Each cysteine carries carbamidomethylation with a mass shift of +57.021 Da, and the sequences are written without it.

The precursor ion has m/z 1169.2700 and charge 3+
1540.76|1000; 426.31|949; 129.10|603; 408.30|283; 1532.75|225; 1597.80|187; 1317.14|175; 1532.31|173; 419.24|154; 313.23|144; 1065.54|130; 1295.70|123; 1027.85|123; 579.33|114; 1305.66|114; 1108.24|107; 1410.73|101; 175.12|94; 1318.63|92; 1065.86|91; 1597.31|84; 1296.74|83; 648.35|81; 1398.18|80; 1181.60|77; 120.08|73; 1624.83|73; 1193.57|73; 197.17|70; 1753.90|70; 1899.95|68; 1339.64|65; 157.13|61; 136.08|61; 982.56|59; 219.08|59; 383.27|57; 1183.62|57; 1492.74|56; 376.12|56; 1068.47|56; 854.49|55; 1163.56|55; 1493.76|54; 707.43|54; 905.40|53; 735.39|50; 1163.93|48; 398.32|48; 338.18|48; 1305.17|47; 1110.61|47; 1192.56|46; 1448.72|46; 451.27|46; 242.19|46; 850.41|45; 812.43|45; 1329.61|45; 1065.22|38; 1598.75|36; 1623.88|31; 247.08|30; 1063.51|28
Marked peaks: 175.12 (y1), 338.18 (y2), 451.27 (y3), 579.33 (y4), 707.43 (y5), 854.49 (y6), 982.56 (y7), 1110.61 (y8), 1295.70 (y10), 648.35 (y10^2+), 1410.73 (y11), 812.43 (y13^2+), 1899.95 (y15), 1305.17 (y21^2+), 1398.18 (y23^2+), 1448.72 (y24^2+), 1540.76 (y26^2+), 1597.31 (y27^2+), 313.23 (b3), 426.31 (b4), 1183.62 (b12), 1493.76 (b14), 1753.90 (b16), 419.24 (y6-NH3^2+), 1492.74 (y12-NH3), 408.30 (b4-H2O), 157.13 (a2), 398.32 (a4), 242.19 (LK internal), 120.08 (imm. F), 136.08 (imm. Y), 1305.66 (y21^2+ 13C)
Candidates, best first: {"ALKLPSTGEGTQFYLFENVDNAQQFKQLYR": 0.99}
Molecular formula: C160H241N41O48
Calculated monoisotopic mass: 3504.7678 Da
Explained intensity: 59%
Bond coverage: 20 of 29
Taxon: Homo sapiens
Residues whose order the peaks leave open: A1-K3, P5-S6, G8-E9, G10-Q12, F13-Y14, N18-V19, N21-A22

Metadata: Organism: Homo sapiens. The proteins were cleaved with trypsin. Fragmented using HCD.